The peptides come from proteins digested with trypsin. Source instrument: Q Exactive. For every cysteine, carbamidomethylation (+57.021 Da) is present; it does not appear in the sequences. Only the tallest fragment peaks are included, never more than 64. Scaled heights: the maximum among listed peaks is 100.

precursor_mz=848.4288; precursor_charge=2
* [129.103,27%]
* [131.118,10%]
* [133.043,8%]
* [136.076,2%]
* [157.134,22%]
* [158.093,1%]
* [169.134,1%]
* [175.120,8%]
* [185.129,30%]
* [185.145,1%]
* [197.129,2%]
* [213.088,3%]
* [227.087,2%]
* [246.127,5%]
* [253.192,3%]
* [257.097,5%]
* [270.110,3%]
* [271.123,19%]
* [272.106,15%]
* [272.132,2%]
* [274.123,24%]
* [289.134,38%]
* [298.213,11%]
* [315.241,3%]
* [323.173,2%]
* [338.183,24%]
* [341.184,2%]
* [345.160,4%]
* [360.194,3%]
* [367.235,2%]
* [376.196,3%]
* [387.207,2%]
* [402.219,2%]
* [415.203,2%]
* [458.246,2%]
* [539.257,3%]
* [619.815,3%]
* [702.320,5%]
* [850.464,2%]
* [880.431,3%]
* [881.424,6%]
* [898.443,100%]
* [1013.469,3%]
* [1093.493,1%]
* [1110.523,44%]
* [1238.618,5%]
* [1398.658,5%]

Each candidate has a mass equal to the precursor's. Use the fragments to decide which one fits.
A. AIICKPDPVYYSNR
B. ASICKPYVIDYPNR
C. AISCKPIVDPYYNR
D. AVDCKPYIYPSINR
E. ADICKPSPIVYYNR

Pick A, AIICKPDPVYYSNR. The counts of b and y ions that match are 13 for A, 1 for B, 2 for C, 2 for D and 1 for E.

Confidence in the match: firm, 99%
Marked peaks:
133.043  Imm-C(cam)
136.076  Imm-Y
157.134  a_2+
158.093  y_1-NH3+
169.134  internal PV-CO
175.120  y_1+
185.129  b_2+
197.129  internal PV
213.088  internal PD
246.127  internal IC-CO
272.132  y_2-NH3+
274.123  internal IC
289.134  internal CK
298.213  b_3+
341.184  internal KPD
360.194  internal PVY
376.196  y_3+
387.207  internal IIC
402.219  internal ICK
458.246  b_4+
539.257  y_4+
619.815  y_10++
702.320  y_5+
880.431  y_7-H2O+
881.424  y_7-NH3+
898.443  y_7+
1013.469  y_8+
1093.493  y_9-NH3+
1110.523  y_9+
1238.618  y_10+
1398.658  y_11+